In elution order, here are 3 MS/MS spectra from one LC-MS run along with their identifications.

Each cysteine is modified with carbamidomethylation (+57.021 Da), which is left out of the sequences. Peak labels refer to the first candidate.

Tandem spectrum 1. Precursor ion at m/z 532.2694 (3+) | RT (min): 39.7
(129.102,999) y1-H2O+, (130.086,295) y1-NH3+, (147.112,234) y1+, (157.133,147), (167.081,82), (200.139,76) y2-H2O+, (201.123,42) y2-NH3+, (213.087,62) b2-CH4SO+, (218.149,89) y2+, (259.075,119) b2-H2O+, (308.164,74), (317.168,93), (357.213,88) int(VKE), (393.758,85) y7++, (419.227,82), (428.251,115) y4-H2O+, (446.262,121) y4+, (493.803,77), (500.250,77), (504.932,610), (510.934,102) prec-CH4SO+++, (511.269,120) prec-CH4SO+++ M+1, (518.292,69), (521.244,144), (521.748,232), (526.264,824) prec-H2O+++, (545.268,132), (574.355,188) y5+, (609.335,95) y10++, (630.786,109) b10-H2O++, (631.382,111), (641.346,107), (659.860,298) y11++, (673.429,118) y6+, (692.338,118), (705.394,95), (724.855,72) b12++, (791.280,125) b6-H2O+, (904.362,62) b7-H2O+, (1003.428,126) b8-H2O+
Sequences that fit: {"EM[Oxidation]TCRDIVKEVAK": "firm, 99%"}
Molecular formula: C65H115N19O23S2; Error: +0.6 ppm; Bonds covered: 8 of 12; Observed mass: 1593.786 Da

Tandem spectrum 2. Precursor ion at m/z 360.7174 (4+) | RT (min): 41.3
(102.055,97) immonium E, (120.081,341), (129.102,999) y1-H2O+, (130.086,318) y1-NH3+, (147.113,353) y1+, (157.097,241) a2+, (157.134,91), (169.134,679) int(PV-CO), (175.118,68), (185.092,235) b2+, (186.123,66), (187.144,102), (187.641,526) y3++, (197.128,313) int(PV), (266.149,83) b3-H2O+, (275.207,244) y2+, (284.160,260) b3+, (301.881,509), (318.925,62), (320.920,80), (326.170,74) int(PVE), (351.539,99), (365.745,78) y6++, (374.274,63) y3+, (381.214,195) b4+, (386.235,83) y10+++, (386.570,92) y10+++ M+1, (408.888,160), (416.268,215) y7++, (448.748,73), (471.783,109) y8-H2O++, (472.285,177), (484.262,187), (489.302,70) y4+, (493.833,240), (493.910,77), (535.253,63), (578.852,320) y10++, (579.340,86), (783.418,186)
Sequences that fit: {"SPVPVETLKDVKK": "firm, 99%"}
Molecular formula: C65H114N16O20; Error: +0.7 ppm; Bonds covered: 9 of 12; Observed mass: 1438.840 Da

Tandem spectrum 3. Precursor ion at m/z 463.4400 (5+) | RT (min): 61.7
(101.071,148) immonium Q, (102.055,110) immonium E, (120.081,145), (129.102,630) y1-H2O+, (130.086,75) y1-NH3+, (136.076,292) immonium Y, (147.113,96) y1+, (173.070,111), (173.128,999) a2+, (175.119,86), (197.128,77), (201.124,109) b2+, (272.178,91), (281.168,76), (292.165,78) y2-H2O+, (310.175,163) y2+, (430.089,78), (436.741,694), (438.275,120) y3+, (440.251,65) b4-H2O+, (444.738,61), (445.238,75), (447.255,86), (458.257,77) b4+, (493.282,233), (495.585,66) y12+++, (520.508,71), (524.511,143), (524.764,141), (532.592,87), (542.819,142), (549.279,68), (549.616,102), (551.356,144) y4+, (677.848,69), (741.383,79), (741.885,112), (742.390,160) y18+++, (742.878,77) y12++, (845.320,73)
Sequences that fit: {"SLKELQEMDKDDESLIKYK as its M+1 isotope": "good, 90%"}
Molecular formula: C100H166N24O36S; Bonds covered: 8 of 18; Observed mass: 2312.164 Da (M+1 peak)

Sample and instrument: Sample organism: Homo sapiens. For digestion, trypsin was used. The peptide ions were fragmented by HCD.